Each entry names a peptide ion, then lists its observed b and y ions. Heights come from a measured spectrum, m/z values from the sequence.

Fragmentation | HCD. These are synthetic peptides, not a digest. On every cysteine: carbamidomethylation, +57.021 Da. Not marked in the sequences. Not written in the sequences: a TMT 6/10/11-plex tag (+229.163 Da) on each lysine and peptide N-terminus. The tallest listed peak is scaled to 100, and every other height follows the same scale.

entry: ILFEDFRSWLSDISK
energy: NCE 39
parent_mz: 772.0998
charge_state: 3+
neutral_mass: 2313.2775
mzs: [343.25, 376.28, 456.34, 463.31, 575.83, 576.39, 603.41, 691.42, 712.38, 732.45, 734.41, 768.92, 778.45, 791.92, 847.48, 856.45, 869.95, 891.53, 929.98, 986.52, 994.54, 1077.61, 1164.65]
intensities: [36, 23, 19, 18, 7, 30, 24, 8, 2, 8, 100, 2, 17, 3, 48, 2, 19, 7, 4, 9, 2, 2, 3]
ion: ["b1+", "y1+", "b2+", "y2+", "b7++", "y3+", "b3+", "y4+", "b9++", "b4+", "y10++", "b10++", "y5+", "y11++", "b5+", "y12++", "b12++", "y6+", "y13++", "y14++", "b6+", "y7+", "y8+"]

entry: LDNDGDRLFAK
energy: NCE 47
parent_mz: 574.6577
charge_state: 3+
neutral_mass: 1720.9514
mzs: [343.25, 376.28, 432.29, 447.31, 458.28, 489.80, 508.25, 518.31, 564.80, 572.32, 594.38, 632.85, 638.33, 687.35, 707.47, 744.37, 859.40]
intensities: [47, 90, 32, 100, 85, 3, 10, 37, 2, 31, 65, 5, 2, 45, 28, 12, 29]
ion: ["b1+", "y1+", "y5++", "y2+", "b2+", "y6++", "b7++", "y7++", "b8++", "b3+", "y3+", "y9++", "b9++", "b4+", "y4+", "b5+", "b6+"]

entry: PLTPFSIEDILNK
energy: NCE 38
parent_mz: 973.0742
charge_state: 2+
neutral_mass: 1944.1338
mzs: [327.22, 376.28, 440.31, 490.32, 541.35, 603.40, 716.49, 785.48, 831.51, 872.51, 960.56, 985.59, 1073.64, 1114.63, 1160.67, 1229.66, 1307.74, 1342.75, 1404.79, 1455.83, 1505.84, 1569.87, 1618.93]
intensities: [4, 40, 78, 39, 100, 30, 33, 10, 12, 11, 12, 5, 4, 6, 7, 19, 3, 6, 31, 4, 5, 2, 2]
ion: ["b1+", "y1+", "b2+", "y2+", "b3+", "y3+", "y4+", "b5+", "y5+", "b6+", "y6+", "b7+", "y7+", "b8+", "y8+", "b9+", "y9+", "b10+", "y10+", "b11+", "y11+", "b12+", "y12+"]

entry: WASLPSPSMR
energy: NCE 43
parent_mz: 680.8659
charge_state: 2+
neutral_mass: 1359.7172
mzs: [175.12, 306.16, 393.19, 416.25, 487.29, 490.24, 574.32, 577.28, 674.33, 687.40, 784.46, 787.41, 871.49, 874.45, 945.48, 1055.57]
intensities: [76, 12, 3, 55, 44, 28, 100, 6, 50, 69, 2, 9, 15, 21, 31, 1]
ion: ["y1+", "y2+", "y3+", "b1+", "b2+", "y4+", "b3+", "y5+", "y6+", "b4+", "b5+", "y7+", "b6+", "y8+", "y9+", "b8+"]

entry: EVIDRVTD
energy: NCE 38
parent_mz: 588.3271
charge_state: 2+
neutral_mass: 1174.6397
mzs: [134.04, 235.09, 359.21, 421.75, 458.28, 471.28, 490.26, 521.81, 571.37, 605.29, 686.39, 718.37, 817.44]
intensities: [4, 40, 46, 100, 53, 13, 76, 52, 38, 8, 66, 17, 38]
ion: ["y1+", "y2+", "b1+", "b5++", "b2+", "b6++", "y4+", "b7++", "b3+", "y5+", "b4+", "y6+", "y7+"]

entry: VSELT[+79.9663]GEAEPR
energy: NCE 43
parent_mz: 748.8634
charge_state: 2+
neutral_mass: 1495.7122
mzs: [175.12, 272.17, 329.24, 401.21, 416.27, 472.25, 545.31, 601.29, 658.32, 658.40]
intensities: [35, 100, 19, 2, 10, 12, 21, 1, 3, 4]
ion: ["y1+", "y2+", "b1+", "y3+", "b2+", "y4+", "b3+", "y5+", "y6+", "b4+"]

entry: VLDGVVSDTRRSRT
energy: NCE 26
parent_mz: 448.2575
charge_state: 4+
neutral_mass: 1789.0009
mzs: [120.07, 225.81, 259.49, 260.15, 326.84, 329.24, 359.86, 388.73, 392.89, 411.89, 442.32, 446.24, 489.76, 539.29, 557.35, 588.83, 614.37, 617.34, 674.85, 713.44, 1014.57]
intensities: [6, 2, 49, 4, 5, 11, 37, 8, 10, 54, 19, 7, 52, 86, 33, 5, 100, 8, 4, 38, 11]
ion: ["y1+", "y5+++", "y6+++", "y4++", "y8+++", "b1+", "y9+++", "y6++", "y10+++", "y11+++", "b2+", "y7++", "y8++", "y9++", "b3+", "y10++", "b4+", "y11++", "y12++", "b5+", "b8+"]